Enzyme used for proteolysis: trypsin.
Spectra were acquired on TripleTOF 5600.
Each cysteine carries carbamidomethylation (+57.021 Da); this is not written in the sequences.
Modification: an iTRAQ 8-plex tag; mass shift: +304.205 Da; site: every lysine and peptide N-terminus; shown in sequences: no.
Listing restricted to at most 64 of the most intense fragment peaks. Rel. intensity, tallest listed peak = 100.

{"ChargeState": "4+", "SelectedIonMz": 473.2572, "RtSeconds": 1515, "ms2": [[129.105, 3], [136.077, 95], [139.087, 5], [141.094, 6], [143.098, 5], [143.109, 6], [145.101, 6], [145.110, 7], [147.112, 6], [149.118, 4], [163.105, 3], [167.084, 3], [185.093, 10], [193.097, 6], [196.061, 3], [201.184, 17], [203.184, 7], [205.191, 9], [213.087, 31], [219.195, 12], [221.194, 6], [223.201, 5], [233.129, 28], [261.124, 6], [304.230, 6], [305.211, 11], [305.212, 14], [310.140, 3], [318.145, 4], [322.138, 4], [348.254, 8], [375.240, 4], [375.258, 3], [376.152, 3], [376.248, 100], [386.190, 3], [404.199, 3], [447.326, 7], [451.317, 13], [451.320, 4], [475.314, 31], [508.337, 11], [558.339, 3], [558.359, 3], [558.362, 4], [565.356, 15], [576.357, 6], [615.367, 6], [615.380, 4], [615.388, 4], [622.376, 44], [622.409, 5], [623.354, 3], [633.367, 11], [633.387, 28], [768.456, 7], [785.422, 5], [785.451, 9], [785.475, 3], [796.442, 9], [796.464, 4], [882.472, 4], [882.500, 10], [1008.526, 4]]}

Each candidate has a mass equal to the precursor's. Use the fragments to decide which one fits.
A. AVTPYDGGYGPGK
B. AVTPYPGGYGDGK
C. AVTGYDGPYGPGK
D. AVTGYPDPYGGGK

D fits best. Matched ions (b and y): 7 for A, 5 for B, 7 for C and 12 for D.

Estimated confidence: 0.99
Fragment matches: y1 451.317, y2 508.337, y3 565.356, y4 622.376, y5 785.451, y6 882.500, b1 376.248, b2 475.314, b3 576.357, b4 633.387, b5 796.442, b7 1008.526, b3-18 558.359, b4-18 615.380, a1 348.254, a2 447.326, a5 768.456, internal PD-28 185.093, internal PD 213.087, internal YP-28 233.129, internal YP 261.124, internal PDP 310.140, internal GYP 318.145, internal TGY 322.138, immonium Y 136.077, tag ion 305.211